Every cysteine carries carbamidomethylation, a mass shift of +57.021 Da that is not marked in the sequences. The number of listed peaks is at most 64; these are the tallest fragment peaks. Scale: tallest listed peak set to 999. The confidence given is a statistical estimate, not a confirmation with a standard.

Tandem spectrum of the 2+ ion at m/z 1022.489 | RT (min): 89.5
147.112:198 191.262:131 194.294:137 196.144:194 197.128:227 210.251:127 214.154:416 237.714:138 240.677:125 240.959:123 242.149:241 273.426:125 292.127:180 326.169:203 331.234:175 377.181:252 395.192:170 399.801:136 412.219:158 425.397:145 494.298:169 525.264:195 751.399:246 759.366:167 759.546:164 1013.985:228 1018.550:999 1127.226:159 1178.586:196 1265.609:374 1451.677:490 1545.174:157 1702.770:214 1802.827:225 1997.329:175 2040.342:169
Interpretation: QLTSYGESCPGLEQYAIK [99%]
Formula: C89H138N22O31S
Calculated mass: 2042.9619 Da
Residues the ladder does not order: Q1-L2, T3-Y5, G6-E7, P10-L12, E13-Q14, A16-I17
Fragment assignments: 147.112 [y1] | 331.234 [y3] | 494.298 [y4] | 751.399 [y6] | 1018.550 [y9] | 1178.586 [y10] | 1265.609 [y11] | 1451.677 [y13] | 1802.827 [y16] | 242.149 [b2] | 326.169 [b3-NH3] | 412.219 [b4-H2O] | 214.154 [a2] | 1013.985 [precursor-NH3^2] | 292.127 [int. QY] | 525.264 [int. PGLEQ]

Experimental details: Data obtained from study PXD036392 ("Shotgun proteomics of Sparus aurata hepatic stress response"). Species of origin: Sparus aurata. Conditions of this sample: material: liver; trial: net handling; time: 45 days. Peptides were generated by digestion with trypsin. Spectrometer: Q Exactive.